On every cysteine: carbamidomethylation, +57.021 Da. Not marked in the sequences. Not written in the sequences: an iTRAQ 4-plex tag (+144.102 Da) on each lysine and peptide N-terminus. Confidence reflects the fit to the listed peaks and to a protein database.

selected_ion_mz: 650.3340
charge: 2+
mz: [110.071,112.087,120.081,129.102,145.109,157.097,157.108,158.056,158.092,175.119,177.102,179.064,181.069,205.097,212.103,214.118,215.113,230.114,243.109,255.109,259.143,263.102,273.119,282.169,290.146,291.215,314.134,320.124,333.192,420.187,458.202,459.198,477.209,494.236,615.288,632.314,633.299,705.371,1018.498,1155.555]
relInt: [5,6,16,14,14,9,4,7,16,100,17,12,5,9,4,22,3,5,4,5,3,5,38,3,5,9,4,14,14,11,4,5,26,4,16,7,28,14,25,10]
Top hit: HPTDVACSLR
Confidence: 90%
Mods: only the fixed ones
Calculated mass: 1298.6523 Da
Error: +0.9 ppm
Share of listed intensity explained: 36%
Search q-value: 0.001
From protein: Cation channel sperm-associated targeting subunit tau (C2cd6, A0A5F8MPU3)
Organism: Mus musculus
Measured neutral mass: 1298.653 Da
Stretches of unproven order: P2-D4, V5-L9
Peak labels: 175.119 is y1 | 1018.498 is y9 | 158.092 is y1-17 | 145.109 is intact tag | 705.371 is y6 | 112.087 is imm R-17 | 110.071 is imm H | 314.134 is int PTD | 157.108 is y1-18 | 282.169 is b1

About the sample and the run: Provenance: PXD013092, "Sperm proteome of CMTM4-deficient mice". Sample from Mus musculus. Cmtm4 knockout mice made by CRISPR-Cas9 show male infertility. Sperm proteins from pooled knockout and wild-type mice were compared by iTRAQ-labelled quantitative proteomics. Sample details: material: sperm; itraq mix: Cmtm4 knockout and wild type. The sample was digested using trypsin. Instrument = Q Exactive.